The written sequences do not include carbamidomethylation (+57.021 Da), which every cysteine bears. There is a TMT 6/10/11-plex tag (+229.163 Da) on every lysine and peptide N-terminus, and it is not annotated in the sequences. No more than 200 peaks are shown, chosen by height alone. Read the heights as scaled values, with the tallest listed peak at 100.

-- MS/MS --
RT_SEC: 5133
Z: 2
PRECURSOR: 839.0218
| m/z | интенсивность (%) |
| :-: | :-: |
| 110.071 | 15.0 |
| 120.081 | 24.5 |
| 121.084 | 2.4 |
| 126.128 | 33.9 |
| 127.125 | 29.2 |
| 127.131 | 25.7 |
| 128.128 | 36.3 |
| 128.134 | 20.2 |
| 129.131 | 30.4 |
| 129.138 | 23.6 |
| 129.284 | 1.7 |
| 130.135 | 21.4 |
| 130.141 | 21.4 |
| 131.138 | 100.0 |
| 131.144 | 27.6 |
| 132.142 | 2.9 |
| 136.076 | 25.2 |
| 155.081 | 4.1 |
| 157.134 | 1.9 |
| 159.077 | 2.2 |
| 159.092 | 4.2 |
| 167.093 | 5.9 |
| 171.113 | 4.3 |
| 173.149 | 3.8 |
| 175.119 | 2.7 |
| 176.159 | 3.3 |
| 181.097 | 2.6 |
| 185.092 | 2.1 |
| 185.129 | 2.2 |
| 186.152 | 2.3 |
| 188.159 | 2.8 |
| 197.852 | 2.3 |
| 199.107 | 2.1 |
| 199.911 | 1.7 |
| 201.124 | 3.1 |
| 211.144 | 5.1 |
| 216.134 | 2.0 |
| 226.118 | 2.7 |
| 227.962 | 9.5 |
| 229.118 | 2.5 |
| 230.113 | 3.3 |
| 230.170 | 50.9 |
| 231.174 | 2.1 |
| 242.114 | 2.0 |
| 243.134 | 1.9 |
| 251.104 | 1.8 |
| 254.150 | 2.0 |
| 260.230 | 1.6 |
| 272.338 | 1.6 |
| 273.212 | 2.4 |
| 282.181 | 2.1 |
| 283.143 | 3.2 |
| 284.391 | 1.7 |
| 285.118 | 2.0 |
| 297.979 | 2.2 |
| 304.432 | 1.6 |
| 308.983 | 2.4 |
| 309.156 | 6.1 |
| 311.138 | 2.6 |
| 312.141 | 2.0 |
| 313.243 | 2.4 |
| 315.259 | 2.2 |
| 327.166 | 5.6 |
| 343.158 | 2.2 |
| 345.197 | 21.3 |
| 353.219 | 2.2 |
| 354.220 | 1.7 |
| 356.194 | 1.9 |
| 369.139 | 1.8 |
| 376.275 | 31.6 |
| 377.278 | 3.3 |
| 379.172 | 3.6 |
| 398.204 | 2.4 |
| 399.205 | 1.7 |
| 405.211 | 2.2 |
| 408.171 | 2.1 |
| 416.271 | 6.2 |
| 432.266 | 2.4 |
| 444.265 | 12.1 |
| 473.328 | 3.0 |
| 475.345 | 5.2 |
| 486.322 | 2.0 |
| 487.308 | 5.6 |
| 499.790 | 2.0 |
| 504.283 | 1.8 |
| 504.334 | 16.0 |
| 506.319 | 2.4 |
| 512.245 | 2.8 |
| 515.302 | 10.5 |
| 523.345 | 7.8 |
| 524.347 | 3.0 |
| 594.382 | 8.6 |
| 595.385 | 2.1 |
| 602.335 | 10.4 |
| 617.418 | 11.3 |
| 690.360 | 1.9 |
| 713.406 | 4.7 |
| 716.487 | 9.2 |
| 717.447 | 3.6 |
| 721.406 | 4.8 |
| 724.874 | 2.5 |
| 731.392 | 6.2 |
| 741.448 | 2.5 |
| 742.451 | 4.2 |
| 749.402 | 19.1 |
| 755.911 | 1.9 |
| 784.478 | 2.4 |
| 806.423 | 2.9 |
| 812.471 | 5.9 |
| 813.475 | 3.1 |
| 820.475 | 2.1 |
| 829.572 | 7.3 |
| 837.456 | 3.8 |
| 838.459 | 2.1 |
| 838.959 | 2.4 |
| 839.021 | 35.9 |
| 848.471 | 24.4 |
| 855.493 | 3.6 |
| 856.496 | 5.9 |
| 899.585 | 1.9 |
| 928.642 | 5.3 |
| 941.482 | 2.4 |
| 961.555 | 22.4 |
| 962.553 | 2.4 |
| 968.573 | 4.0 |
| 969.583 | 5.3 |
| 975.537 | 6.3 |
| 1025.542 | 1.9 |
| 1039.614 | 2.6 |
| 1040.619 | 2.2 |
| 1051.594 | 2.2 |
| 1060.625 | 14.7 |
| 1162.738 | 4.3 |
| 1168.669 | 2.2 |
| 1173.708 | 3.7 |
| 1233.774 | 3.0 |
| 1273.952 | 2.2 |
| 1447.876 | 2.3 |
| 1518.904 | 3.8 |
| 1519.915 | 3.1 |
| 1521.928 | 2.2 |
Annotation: 376.275 y1, 504.334 y2, 617.418 y3, 716.487 y4, 829.572 y5, 928.642 y6, 1162.738 y8, 1233.774 y9, 345.197 b1, 444.265 b2, 515.302 b3, 602.335 b4, 749.402 b5, 848.471 b6, 961.555 b7, 1060.625 b8, 1173.708 b9, 486.322 y2-H2O, 731.392 b5-H2O, 416.271 a2, 487.308 a3, 721.406 a5, 820.475 a6, 839.021 parent 2+, 159.077 int AS, 171.113 int VA, 405.211 int VASF, 120.081 imm F, 230.170 cleaved tag, 126.128 reporter ion, 127.125 reporter ion, 127.131 reporter ion, 128.128 reporter ion, 128.134 reporter ion, 129.131 reporter ion, 129.138 reporter ion, 130.135 reporter ion, 130.141 reporter ion, 131.138 reporter ion, 131.144 reporter ion, 121.084 imm F isotope, 132.142 reporter ion isotope, 231.174 cleaved tag isotope, 377.278 y1 isotope, 962.553 b7 isotope
First choice: DVASFVLVIQK (99%)
Elemental formula: C73[13C]8H135N15[15N]2O20
Calculated monoisotopic mass: 1676.0278 Da
Precursor mass error: +0.7 ppm
Explained intensity: 70%
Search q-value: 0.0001
Residues whose order the peaks leave open: none

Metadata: The sample was taken from Drosophila melanogaster. The sample: material: embryos; time: 18-24 h after egg laying; extract: anti-HA immunoprecipitation; mixed conditions: BRWD3-HA IP and Oregon-R control IP, 3 replicates each. Digestion was done with trypsin. Data were collected with HCD fragmentation on Orbitrap Fusion.